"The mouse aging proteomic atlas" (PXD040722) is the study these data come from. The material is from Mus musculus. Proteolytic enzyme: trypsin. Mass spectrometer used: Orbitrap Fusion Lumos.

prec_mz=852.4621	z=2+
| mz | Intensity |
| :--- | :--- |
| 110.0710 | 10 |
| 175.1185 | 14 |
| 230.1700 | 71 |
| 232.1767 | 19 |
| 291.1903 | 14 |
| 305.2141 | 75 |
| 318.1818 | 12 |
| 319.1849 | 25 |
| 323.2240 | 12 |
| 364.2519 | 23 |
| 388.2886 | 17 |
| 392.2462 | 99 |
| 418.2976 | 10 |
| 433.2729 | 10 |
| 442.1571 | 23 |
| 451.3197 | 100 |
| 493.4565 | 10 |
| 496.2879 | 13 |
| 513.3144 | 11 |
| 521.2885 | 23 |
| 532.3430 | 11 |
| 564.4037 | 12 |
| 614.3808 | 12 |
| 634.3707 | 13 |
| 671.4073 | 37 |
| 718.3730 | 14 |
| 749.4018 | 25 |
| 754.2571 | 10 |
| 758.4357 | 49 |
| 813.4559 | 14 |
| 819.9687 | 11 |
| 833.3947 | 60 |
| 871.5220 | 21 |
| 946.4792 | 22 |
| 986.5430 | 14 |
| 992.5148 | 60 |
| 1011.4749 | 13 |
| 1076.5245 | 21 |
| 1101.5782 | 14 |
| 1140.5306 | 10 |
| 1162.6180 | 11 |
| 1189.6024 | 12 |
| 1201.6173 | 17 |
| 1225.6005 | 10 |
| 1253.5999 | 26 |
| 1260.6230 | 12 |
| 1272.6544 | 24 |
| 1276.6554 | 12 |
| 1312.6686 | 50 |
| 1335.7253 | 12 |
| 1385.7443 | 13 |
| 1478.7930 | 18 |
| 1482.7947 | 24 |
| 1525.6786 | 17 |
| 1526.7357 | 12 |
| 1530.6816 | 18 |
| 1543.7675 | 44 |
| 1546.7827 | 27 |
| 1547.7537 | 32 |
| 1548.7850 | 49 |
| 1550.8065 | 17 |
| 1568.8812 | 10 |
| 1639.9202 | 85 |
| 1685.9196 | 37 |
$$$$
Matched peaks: 451.3197 y1 +K[TMTpro]; 614.3808 y2 +Y; 671.4073 y3 +G; 758.4357 y4 +S; 871.5220 y5 +I; 986.5430 y6 +D; 1101.5782 y7 +D; 1312.6686 y9 +PN; 392.2462 b1 +[TMTpro]-S; 718.3730 b4 +PND; 833.3947 b5 +D; 946.4792 b6 +I; 1253.5999 b9 +SGY; 364.2519 a1; 1225.6005 a9; 442.1571 int(PNDD); 305.2141 whole tag
Rank 1: [TMTpro]-SPNDDISGYK[TMTpro] (prob. 99%)
Mods: a TMTpro tag on the N-terminus and a TMTpro tag on K10 | Elemental formula: C62[13C]14H120N14[15N]4O25 | Monoisotopic mass: 1702.9023 Da | Precursor mass error: +4.3 ppm | Intensity explained: 40% | Cleavages seen: 8 of 9 | Protein: Histone acetyltransferase KAT2B (Kat2b, Q9JHD1) | Residues: 252-261 | Protein's organism: Mus musculus | Neutral mass: 1702.910 Da